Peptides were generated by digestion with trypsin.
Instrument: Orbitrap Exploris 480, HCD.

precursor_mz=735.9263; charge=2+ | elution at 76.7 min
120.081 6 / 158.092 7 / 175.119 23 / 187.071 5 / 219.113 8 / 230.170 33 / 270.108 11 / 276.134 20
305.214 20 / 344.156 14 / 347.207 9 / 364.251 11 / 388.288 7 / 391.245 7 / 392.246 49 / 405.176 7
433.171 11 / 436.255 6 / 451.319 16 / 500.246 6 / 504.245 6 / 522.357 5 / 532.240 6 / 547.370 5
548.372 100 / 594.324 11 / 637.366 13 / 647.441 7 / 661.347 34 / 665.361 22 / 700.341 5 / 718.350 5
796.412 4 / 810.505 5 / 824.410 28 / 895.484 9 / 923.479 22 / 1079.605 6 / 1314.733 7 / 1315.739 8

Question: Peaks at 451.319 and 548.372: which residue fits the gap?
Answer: That is a gap of 97.053, so it matches proline (P) (residue mass 97.053).

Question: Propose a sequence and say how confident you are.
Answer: (tmtpro)-SPGDYVPK(tmtpro), 99%

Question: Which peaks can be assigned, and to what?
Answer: 451.319 [y1]; 548.372 [y2]; 647.441 [y3]; 810.505 [y4]; 1079.605 [y7]; 392.246 [b1]; 661.347 [b4]; 824.410 [b5]; 923.479 [b6]; 364.251 [a1]; 796.412 [a5]; 895.484 [a6]; 270.108 [internal-PGD]; 433.171 [internal-PGDY]; 532.240 [internal-PGDYV]; 305.214 [intact tag]